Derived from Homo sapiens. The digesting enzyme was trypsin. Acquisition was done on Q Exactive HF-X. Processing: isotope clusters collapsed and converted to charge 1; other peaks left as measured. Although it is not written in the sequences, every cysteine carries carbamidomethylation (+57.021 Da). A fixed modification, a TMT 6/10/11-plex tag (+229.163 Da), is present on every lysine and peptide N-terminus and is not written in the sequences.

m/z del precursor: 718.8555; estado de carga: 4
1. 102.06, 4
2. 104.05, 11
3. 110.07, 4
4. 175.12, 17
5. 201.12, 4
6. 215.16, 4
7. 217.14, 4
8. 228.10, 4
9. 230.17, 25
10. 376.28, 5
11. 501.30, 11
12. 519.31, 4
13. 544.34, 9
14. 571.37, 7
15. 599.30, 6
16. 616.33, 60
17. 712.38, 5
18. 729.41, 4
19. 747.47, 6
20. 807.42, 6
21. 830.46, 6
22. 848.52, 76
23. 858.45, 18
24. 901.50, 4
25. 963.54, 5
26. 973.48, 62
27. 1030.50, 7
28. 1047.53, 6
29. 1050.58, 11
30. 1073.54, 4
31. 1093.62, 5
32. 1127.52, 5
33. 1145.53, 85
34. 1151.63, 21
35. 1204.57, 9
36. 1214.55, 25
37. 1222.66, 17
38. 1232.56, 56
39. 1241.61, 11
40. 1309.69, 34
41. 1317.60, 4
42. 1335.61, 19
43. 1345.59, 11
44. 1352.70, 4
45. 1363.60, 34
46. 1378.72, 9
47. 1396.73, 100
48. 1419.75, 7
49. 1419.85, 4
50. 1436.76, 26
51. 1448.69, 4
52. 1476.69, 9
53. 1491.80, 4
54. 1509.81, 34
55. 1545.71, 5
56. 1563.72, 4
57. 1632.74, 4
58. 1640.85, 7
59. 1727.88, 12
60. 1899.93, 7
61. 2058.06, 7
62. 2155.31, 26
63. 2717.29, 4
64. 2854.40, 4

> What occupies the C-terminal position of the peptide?
Residue: arginine (R).

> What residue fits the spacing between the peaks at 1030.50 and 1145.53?
A gap of 115.03 fits aspartate (D), residue mass 115.03.

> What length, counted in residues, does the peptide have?
23 residues long.

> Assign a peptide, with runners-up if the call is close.
- RDDIEDGDSMISSATSDTGSAKR - 0.99

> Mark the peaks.
102.06	immonium E
104.05	immonium M
175.12	y1
201.12	internal IS
230.17	tag ion
501.30	b2
599.30	b3-NH3
616.33	b3
712.38	b4-NH3
729.41	b4
747.47	y5
830.46	a5
848.52	y6
858.45	b5
963.54	y7
973.48	b6
1030.50	b7
1050.58	y8
1127.52	b8-H2O
1145.53	b8
1151.63	y9
1204.57	a9
1214.55	b9-H2O
1222.66	y10
1232.56	b9
1309.69	y11
1335.61	a10
1345.59	b10-H2O
1363.60	b10
1378.72	y12-H2O
1396.73	y12
1448.69	a11
1476.69	b11
1491.80	y13-H2O
1509.81	y13
1545.71	b12-H2O
1563.72	b12
1632.74	b13-H2O
1640.85	y14
1727.88	y15
1899.93	y17

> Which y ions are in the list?
y1, y5, y6, y7, y8, y9, y10, y11, y12, y13, y14, y15 and y17.